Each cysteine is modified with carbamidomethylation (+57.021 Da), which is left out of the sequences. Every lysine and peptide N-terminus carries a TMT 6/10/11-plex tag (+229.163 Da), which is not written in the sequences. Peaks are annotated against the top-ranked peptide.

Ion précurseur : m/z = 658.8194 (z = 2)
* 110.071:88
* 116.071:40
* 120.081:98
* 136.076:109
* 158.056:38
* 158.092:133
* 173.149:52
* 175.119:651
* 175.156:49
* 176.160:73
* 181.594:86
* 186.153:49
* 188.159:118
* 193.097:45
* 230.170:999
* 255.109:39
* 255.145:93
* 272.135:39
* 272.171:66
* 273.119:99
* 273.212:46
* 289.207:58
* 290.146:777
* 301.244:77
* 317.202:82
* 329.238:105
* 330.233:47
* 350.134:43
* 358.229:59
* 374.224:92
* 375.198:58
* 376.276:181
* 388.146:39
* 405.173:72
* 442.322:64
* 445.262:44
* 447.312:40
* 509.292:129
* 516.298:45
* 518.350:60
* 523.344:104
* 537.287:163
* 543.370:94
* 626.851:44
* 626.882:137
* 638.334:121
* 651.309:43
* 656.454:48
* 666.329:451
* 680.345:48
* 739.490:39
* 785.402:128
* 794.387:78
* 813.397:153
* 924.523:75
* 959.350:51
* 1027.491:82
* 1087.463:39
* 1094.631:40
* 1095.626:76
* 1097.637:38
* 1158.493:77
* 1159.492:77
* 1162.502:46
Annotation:
y(1)+ +R 175.119
y(2)+ +D 290.146
y(3)+ +D 405.173
y(5)+ +FV 651.309
b(1)+ +S 317.202
b(2)+ +G 374.224
b(3)+ +Y 537.287
b(4)+ +E 666.329
b(5)+ +F 813.397
b(7)+ +VD 1027.491
y(1)-NH3+ 158.092
y(2)-H2O+ 272.135
y(2)-NH3+ 273.119
y(3)-NH3+ 388.146
a(1)+ 289.207
a(3)+ 509.292
a(4)+ 638.334
a(5)+ 785.402
int(GYE) 350.134
Imm-F 120.081
Imm-Y 136.076
cleaved tag 230.170
Putative peptide: SGYEFVDDR, secure
Modified residues: only the fixed ones
Monoisotopic mass: 1315.6247 Da
Intensity explained: 62%
Bond coverage: 8 of 8
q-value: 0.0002
Precursor neutral mass: 1315.624 Da

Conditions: Taxonomy: Sus scrofa domesticus. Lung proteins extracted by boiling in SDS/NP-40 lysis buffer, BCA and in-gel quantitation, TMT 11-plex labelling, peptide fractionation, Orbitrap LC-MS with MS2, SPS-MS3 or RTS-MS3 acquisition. Experimental condition: material: lung tissue; tmt mix: control and hydrogen sulfide inhalation lung samples; fraction: fraction 4. The enzyme used for digestion was trypsin. These are HCD spectra acquired on Orbitrap Fusion Lumos.